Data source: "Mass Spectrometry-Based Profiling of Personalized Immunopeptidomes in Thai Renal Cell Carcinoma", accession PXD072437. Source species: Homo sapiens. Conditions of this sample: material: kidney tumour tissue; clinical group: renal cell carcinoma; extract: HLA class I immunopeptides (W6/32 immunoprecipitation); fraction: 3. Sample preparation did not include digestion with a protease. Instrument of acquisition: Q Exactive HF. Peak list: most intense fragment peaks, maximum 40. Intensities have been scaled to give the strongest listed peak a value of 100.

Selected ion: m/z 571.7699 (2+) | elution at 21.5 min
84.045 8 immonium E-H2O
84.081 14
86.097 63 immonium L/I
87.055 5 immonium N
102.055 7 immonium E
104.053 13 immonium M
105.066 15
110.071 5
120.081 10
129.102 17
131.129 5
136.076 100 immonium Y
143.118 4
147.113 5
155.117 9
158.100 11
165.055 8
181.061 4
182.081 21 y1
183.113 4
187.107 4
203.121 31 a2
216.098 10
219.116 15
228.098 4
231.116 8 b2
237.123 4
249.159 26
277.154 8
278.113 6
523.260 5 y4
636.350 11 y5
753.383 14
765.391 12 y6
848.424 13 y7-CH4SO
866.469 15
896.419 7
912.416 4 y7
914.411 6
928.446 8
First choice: MVM[+15.9949]EIRNAY [98%]
PTMs: oxidation on M3 | Calculated monoisotopic mass: 1141.5260 Da | Error: -0.7 ppm | Explained intensity: 56% | Protein match: Proteasome activator complex subunit 1 (PSME1, Q06323) | Residues: 215-223 | Species: Homo sapiens | Neutral mass: 1141.525 Da